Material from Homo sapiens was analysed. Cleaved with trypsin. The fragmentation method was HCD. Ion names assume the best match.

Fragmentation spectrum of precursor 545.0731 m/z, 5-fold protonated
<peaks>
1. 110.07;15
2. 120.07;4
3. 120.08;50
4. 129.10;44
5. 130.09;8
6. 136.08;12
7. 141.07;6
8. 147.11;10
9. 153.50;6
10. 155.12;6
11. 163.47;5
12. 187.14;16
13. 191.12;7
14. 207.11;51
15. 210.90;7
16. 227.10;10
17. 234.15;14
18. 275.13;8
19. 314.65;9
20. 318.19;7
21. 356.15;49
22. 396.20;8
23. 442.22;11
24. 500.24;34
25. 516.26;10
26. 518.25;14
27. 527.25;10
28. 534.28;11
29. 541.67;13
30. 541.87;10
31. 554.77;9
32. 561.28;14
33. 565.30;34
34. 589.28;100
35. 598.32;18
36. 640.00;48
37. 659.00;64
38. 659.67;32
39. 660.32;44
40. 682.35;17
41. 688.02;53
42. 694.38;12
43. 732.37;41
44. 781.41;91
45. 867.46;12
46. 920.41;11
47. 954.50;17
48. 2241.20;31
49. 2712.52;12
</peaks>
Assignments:
  110.07 imm H
  120.08 imm F
  129.10 y1-H2O
  130.09 y1-NH3
  147.11 y1
  234.15 y2
  275.13 int. HH
  500.24 b4-H2O
  518.25 b4
  541.67 precursor-NH3 5+
  541.87 precursor-NH3 5+ isotope
  561.28 b11 2+
  565.30 y5
  589.28 b5
  598.32 y12 2+
  640.00 y18 3+
  659.00 y19 3+
  660.32 b6
  688.02 y20 3+
  732.37 y14 2+
  867.46 y8
  954.50 y9
Best match: [-17.0265]-QMKFAASGGFLHHMAGLSSSKLSMSK (99%)
Elemental formula: C119H189N33O34S3
Error: +2.0 ppm
Cleavages seen: 13 of 25
From protein: Polymerase delta-interacting protein 3 (POLDIP3, Q9BY77)
Location: 198-223
Taxon: Homo sapiens
Residues whose order the peaks leave open: Q1-F4, G9-L11, H13-M14, A15-L17, S19-K21, L22-M24